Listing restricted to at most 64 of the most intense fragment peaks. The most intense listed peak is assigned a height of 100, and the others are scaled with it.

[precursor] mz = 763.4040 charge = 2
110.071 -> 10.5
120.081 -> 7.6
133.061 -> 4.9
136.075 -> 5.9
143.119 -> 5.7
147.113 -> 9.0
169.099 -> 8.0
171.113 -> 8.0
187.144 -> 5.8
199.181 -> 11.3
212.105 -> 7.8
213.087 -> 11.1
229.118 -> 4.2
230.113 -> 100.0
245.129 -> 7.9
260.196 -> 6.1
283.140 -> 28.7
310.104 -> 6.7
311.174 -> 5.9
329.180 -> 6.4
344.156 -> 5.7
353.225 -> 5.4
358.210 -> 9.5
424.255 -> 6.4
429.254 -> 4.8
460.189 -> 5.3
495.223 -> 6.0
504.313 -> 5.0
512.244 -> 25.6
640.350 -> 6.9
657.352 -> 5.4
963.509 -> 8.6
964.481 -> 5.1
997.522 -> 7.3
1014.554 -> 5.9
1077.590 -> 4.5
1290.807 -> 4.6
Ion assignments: y1 (133.061), y2 (230.113), y3 (344.156), y5 (512.244), b2 (171.113), b4 (329.180), b7 (657.352), b10 (1014.554), y2-NH3 (213.087), y5-NH3 (495.223), b4-H2O (311.174), b5-H2O (424.255), b10-NH3 (997.522), a2 (143.119), PF internal (245.129), PAN internal (283.140), PFI internal (358.210), F immonium (120.081)
Peptide matches:
1. AVASLNTPFIPANPN: very high
Mods: none
Mass error: -0.1 ppm
Source protein: Bifunctional epoxide hydrolase 2 (EPHX2, P34913)
Location: 354-368
Measured neutral mass: 1524.793 Da

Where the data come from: Derived from Homo sapiens. The digestion used trypsin. Fragmentation was carried out by HCD, with Orbitrap Exploris 480 as the instrument.